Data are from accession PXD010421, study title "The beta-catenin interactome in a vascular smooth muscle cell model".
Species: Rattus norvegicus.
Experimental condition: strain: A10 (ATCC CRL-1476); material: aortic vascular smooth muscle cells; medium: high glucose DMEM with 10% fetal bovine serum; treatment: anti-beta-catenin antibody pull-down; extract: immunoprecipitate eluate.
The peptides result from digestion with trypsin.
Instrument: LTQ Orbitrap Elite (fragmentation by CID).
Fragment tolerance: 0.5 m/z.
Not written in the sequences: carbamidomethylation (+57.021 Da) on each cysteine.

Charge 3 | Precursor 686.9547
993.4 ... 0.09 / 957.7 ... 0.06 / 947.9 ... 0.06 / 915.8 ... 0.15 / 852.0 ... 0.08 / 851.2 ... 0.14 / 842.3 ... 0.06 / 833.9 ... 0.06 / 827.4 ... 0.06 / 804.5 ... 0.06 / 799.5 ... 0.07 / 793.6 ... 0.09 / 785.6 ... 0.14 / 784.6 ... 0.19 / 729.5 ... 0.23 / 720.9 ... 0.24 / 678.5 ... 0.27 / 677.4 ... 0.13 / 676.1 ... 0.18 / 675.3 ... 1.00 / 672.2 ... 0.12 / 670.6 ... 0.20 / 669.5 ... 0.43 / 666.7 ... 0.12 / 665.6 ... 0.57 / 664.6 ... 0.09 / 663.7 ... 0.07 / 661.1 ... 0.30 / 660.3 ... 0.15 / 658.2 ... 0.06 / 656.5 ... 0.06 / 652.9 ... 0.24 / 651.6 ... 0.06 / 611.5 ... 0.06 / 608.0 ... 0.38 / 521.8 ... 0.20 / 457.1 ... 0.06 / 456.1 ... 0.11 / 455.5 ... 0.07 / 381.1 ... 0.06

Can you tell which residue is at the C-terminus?
Residue: lysine (K).

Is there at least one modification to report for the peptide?
Negative.

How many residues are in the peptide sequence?
18 amino acid residues.

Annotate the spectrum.
456.1 (b4-18), 521.8 (y9^2), 608.0 (y11^2), 665.6 (y12^2), 729.5 (y13^2), 793.6 (y14^2), 799.5 (y7), 804.5 (b14-18^2), 827.4 (b7-18), 851.2 (y15^2), 915.8 (y16^2), 947.9 (b17-18^2)

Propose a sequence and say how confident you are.
QTEDQQDGDDQEHVTGEK - 99%

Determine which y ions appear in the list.
y7, y9, y11, y12, y13, y14, y15 and y16.

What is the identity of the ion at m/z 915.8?
At m/z 915.8: y16^2, corresponding to the last 16 residues (EDQQDGDDQEHVTGEK), charge 2+.

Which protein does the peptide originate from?
Guanine nucleotide-binding protein-like 3 (Gnl3, Q811S9), residues 471 to 488.